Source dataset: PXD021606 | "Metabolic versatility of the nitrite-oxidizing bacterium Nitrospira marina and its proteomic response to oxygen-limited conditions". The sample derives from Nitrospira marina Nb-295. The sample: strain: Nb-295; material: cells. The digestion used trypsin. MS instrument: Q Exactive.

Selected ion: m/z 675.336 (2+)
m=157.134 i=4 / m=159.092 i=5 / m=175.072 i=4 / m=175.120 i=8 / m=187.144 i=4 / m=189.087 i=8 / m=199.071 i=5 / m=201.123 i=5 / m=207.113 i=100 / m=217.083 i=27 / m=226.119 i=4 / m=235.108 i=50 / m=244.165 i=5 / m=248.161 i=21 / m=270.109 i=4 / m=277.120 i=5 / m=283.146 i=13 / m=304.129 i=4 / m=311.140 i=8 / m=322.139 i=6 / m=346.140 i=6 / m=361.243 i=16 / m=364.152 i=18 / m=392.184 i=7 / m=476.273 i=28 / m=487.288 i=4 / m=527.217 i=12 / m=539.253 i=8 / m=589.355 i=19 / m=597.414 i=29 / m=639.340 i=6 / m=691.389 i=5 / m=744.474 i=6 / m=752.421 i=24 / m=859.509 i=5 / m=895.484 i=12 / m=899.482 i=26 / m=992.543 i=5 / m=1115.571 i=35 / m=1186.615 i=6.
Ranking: no confident match
Observed mass: 1348.657 Da